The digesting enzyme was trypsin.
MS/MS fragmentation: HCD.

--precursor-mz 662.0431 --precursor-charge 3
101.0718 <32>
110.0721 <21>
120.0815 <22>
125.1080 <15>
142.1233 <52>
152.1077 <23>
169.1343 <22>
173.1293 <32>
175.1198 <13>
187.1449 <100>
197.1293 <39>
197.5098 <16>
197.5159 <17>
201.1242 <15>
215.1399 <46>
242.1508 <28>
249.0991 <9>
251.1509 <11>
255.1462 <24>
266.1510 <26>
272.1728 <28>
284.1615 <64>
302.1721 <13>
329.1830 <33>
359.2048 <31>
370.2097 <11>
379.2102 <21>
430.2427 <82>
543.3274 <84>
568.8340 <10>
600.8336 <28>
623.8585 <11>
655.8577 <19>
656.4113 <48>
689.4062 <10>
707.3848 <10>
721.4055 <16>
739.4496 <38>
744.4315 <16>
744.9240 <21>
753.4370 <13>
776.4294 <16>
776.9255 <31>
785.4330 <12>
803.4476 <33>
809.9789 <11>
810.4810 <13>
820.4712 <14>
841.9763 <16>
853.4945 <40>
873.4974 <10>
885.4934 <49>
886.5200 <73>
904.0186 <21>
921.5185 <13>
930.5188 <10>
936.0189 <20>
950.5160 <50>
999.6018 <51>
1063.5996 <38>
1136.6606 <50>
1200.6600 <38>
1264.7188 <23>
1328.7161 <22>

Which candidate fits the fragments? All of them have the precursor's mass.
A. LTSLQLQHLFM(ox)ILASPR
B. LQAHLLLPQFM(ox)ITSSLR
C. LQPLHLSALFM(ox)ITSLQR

A, i.e. LTSLQLQHLFM(ox)ILASPR. b and y ions matched to peaks: 20 for A, 3 for B and 3 for C.

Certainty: confident, 99%
Marked peaks: 175.1198 -> y1 | 272.1728 -> y2 | 359.2048 -> y3 | 430.2427 -> y4 | 543.3274 -> y5 | 656.4113 -> y6 | 803.4476 -> y7 | 950.5160 -> y8 | 1063.5996 -> y9 | 1200.6600 -> y10 | 600.8336 -> y10^2 | 785.4330 -> y13^2 | 841.9763 -> y14^2 | 885.4934 -> y15^2 | 936.0189 -> y16^2 | 215.1399 -> b2 | 302.1721 -> b3 | 921.5185 -> b8 | 1328.7161 -> b11 | 721.4055 -> b12^2 | 255.1462 -> y2-NH3 | 739.4496 -> y7-CH4SO | 886.5200 -> y8-CH4SO | 999.6018 -> y9-CH4SO | 1136.6606 -> y10-CH4SO | 568.8340 -> y10-CH4SO^2 | 1264.7188 -> y11-CH4SO | 753.4370 -> y13-CH4SO^2 | 776.4294 -> y13-H2O^2 | 776.9255 -> y13-NH3^2 | 809.9789 -> y14-CH4SO^2 | 853.4945 -> y15-CH4SO^2 | 904.0186 -> y16-CH4SO^2 | 197.1293 -> b2-H2O | 284.1615 -> b3-H2O | 655.8577 -> b11-H2O^2 | 187.1449 -> a2 | 173.1293 -> int SL-CO | 201.1242 -> int SL | 242.1508 -> int LQ | 251.1509 -> int HL | 329.1830 -> int SLQ | 370.2097 -> int QLQ | 379.2102 -> int LQH | 101.0718 -> Imm-Q | 110.0721 -> Imm-H | 120.0815 -> Imm-F | 810.4810 -> y14-CH4SO^2 13C